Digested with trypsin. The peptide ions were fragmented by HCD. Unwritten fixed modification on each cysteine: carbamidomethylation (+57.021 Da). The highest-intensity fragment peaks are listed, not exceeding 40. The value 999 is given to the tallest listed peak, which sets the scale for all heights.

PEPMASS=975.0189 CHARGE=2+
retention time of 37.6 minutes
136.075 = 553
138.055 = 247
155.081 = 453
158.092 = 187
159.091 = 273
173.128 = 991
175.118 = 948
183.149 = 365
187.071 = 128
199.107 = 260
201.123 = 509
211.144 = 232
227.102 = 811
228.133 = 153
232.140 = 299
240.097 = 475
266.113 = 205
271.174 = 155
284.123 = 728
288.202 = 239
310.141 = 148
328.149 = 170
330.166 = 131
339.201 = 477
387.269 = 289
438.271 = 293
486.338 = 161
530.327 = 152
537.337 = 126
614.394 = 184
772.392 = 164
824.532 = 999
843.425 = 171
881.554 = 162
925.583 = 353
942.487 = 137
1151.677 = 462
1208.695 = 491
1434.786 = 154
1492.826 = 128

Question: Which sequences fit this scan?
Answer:
1. SLEQGPEGPETPIQVVLR: 99%

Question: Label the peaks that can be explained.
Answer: 155.081 = internal-GP | 158.092 = y1-NH3+ | 173.128 = a2+ | 175.118 = y1+ | 183.149 = internal-PI-CO | 187.071 = internal-EG | 199.107 = internal-TP | 201.123 = b2+ | 211.144 = internal-PI | 227.102 = internal-PE | 228.133 = internal-QV | 266.113 = internal-GPE-H2O | 271.174 = y2-NH3+ | 284.123 = internal-GPE | 288.202 = y2+ | 310.141 = internal-PET-H2O | 328.149 = internal-PET | 330.166 = b3+ | 339.201 = internal-PIQ | 387.269 = y3+ | 438.271 = internal-PIQV | 486.338 = y4+ | 537.337 = internal-PIQVV | 614.394 = y5+ | 824.532 = y7+ | 925.583 = y8+ | 1151.677 = y10+ | 1208.695 = y11+ | 1434.786 = y13+